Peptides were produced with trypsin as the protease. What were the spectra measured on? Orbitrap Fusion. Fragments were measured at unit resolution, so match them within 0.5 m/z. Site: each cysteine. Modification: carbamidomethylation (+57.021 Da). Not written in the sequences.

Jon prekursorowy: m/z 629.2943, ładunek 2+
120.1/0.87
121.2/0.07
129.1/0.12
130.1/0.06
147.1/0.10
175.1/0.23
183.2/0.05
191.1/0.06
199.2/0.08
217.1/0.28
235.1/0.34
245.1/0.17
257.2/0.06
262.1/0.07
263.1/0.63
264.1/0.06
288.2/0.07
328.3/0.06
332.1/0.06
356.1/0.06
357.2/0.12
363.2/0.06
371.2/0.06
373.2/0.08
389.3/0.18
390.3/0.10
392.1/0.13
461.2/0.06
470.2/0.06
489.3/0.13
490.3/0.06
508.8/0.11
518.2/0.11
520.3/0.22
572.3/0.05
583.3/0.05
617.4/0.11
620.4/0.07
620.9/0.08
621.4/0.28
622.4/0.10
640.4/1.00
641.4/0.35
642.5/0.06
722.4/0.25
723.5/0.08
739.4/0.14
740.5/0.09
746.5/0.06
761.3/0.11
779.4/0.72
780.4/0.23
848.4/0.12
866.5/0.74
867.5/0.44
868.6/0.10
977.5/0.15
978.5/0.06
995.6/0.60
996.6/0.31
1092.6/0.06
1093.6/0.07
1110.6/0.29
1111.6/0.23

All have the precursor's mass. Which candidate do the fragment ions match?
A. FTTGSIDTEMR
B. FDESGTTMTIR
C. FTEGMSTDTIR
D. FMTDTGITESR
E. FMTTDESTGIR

B, peptide FDESGTTMTIR.

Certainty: 0.99
Interpreted peaks:
175.1 y1
235.1 a2
245.1 b2-H2O
263.1 b2
288.2 y2
371.2 y3-H2O
389.3 y3
392.1 b3
461.2 b4-H2O
489.3 y9-H2O++
518.2 b5-H2O
520.3 y4
620.4 prec-H2O++
621.4 y5
622.4 y5 M+1
722.4 y6
723.5 y6 M+1
779.4 y7
780.4 y7 M+1
848.4 y8-H2O
866.5 y8
867.5 y8 M+1
977.5 y9-H2O
995.6 y9
996.6 y9 M+1
1092.6 y10-H2O
1093.6 y10-NH3
1110.6 y10
1111.6 y10 M+1